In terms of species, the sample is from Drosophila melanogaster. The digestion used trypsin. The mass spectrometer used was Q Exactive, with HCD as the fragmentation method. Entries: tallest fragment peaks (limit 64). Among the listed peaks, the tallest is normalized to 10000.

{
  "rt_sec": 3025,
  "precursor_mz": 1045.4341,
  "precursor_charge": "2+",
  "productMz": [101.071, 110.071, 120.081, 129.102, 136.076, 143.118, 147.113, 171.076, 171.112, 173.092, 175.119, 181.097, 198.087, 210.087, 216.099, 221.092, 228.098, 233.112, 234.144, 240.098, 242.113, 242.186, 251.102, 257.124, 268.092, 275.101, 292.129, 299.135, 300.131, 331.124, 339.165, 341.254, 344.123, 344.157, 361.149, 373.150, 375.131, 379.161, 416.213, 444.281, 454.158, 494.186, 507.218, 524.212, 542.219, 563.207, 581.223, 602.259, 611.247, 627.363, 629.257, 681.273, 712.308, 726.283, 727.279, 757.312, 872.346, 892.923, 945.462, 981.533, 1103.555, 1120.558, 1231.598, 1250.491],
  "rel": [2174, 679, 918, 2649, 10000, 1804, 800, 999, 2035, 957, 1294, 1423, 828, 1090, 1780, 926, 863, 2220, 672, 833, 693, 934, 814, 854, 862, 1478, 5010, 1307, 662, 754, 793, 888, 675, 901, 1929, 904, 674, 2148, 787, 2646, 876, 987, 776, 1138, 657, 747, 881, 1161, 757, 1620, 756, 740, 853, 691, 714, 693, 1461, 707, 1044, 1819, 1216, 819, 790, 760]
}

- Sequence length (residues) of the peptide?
  It contains 18 residues.

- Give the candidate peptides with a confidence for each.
  YQSYSQDYSQQYGSTAVD
P(correct): 0.99
Alternatives: -

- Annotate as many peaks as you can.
  imm(Y) 136.076
b2 292.129
y2 233.112
imm(Q) 101.071
b3 379.161
b3-H2O 361.149
b2-NH3 275.101
b7 872.346
b4-H2O 524.212
internal-YSQD 494.186
internal-SQQ 344.157
y7 712.308
internal-YSQQ 507.218
b10 1250.491
b5-H2O 611.247
b5 629.257
internal-SQD 331.124
b6 757.312
b4 542.219

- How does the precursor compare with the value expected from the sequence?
  Calc. m/z 1045.4347, error -0.6 ppm.

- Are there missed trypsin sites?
  Missed sites: 0.

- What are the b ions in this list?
  b2, b3, b4, b5, b6, b7 and b10.